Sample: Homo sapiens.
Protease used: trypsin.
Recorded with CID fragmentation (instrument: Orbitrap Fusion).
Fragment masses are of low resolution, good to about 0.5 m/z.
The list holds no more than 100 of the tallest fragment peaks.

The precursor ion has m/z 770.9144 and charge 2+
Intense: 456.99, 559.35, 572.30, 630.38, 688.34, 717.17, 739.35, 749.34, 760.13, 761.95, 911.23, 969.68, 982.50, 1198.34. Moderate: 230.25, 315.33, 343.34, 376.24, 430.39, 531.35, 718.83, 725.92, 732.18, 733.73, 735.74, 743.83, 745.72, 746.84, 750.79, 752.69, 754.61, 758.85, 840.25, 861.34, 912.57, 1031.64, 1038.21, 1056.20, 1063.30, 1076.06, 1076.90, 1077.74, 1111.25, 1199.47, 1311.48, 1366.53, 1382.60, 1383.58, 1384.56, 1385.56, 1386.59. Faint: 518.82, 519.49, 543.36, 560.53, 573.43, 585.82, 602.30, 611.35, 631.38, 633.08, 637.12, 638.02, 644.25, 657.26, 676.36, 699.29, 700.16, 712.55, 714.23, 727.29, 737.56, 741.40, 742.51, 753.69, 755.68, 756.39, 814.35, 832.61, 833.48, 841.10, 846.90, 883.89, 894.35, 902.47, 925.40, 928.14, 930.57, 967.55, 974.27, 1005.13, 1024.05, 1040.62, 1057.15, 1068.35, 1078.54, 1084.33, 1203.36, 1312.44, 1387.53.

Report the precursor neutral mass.
1539.814 Da, obtained as 2 × (m/z − 1.00728).

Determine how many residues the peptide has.
The peptide has 11 residues.

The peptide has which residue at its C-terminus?
R, arginine.

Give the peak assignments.
a1 = 315.33; b1 = 343.34; b2 = 430.39; a3 = 531.35; b3 = 559.35; b3 isotope = 560.53; y4 = 572.30; y4 isotope = 573.43; b4 = 630.38; b4 isotope = 631.38; precursor-18(2+) = 761.95; y6 = 814.35; b7 = 969.68; y8 = 982.50

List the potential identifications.
  [TMT6plex]-LSEAPLESFYR (confident)

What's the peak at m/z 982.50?
m/z 982.50: y8, the last 8 residues (APLESFYR), charge 1+.